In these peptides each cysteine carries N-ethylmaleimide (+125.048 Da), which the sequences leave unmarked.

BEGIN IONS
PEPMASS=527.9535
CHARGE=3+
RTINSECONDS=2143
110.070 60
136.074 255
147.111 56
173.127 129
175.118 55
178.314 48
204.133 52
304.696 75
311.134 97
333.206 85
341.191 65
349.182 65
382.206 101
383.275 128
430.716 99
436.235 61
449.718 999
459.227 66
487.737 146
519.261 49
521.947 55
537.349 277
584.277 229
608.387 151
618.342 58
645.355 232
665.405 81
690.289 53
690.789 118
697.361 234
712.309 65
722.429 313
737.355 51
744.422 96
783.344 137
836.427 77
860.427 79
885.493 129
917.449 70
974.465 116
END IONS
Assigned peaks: 147.111 -> y1, 204.133 -> y2, 341.191 -> y3, 584.277 -> y5, 697.361 -> y6, 349.182 -> y6^2, 860.427 -> y7, 430.716 -> y7^2, 917.449 -> y8, 459.227 -> y8^2, 974.465 -> y9, 487.737 -> y9^2, 383.275 -> b3, 537.349 -> b5, 608.387 -> b6, 304.696 -> b6^2, 665.405 -> b7, 333.206 -> b7^2, 722.429 -> b8, 885.493 -> b9, 521.947 -> p-H2O^3, 110.070 -> immonium H, 136.074 -> immonium Y
Potential peptides:
  RILPGAGGYLNEHGK, high
Elemental formula: C70H112N22O20 | Share of listed intensity explained: 54% | Measured neutral mass: 1580.839 Da | Order not shown by the fragments: R1-L3, P4-G5, N11-E12

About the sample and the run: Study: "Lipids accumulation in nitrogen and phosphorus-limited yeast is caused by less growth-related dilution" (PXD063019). Organisms in this study: Yarrowia lipolytica and Rhodotorula toruloides. Sample details: strain: IFO0880; material: cells; method: label-free data-dependent acquisition, Orbitrap Fusion Lumos. The protease used was trypsin. Fragmentation by HCD.